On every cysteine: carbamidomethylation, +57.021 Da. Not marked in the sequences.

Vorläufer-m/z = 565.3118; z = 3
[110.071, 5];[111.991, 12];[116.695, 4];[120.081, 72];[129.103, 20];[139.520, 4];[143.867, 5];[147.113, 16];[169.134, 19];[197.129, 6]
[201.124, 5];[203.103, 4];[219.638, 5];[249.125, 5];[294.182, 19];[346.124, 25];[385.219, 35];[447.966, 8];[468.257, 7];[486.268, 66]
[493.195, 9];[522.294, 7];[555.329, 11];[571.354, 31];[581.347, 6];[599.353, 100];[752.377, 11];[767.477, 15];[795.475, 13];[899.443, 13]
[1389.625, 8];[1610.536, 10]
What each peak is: 147.113: y1 | 294.182: y2 | 522.294: y4 | 752.377: y6 | 385.219: b3 | 486.268: b4 | 599.353: b5 | 795.475: b7 | 129.103: y1-H2O | 468.257: b4-H2O | 581.347: b5-H2O | 571.354: a5 | 767.477: a7 | 169.134: int. PV-CO | 197.129: int. PV | 249.125: int. FT | 346.124: int. TED | 493.195: int. FTED | 120.081: immonium F
Rank 1: RIDTLPVFTEDIFK
Match confidence: firm
Elemental formula: C79H124N18O23; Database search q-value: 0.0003; From protein: Aldehyde oxidase and xanthine dehydrogenase (TPE_1114, S5ZTZ1); Location: 671-684; Order not fixed by the main ion series: R1-D3, P6-V7, T9-E10, D11-I12

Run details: Conditions of this sample: organism: Treponema pedis; material: cell pellet. Digestion enzyme: trypsin. Data were collected on Q Exactive.